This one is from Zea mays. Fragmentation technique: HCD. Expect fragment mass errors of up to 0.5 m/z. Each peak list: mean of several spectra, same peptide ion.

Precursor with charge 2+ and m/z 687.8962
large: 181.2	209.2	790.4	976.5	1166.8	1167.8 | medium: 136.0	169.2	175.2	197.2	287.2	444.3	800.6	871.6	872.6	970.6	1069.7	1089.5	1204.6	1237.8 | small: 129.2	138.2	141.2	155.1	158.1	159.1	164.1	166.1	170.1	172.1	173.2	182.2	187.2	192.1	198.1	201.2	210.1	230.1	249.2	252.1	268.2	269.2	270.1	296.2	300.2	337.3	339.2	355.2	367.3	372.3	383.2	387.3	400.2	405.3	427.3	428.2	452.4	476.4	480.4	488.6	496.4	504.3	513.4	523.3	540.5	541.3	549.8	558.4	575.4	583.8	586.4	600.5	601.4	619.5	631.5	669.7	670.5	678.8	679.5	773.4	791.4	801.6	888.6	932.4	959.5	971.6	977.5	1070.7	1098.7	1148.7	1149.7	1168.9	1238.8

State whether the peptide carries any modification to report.
Negative.

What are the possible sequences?
HAPVVALSSPLQR - firm, 99%

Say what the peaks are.
175.2 y_1
513.4 y_4
600.5 y_5
800.6 y_7
871.6 y_8
970.6 y_9
1069.7 y_10
1166.8 y_11
1237.8 y_12
209.2 b_2
405.3 b_4
504.3 b_5
496.4 y_4-NH3
192.1 b_2-NH3
387.3 b_4-H2O
181.2 a_2
601.4 y_5 isotope
801.6 y_7 isotope
872.6 y_8 isotope
971.6 y_9 isotope
1070.7 y_10 isotope
1167.8 y_11 isotope
1238.8 y_12 isotope

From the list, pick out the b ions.
b2, b4 and b5.

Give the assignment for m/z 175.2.
The m/z 175.2 peak is y_1, meaning the last residue (R), charge 1+.

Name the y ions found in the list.
y1, y4, y5, y7, y8, y9, y10, y11 and y12.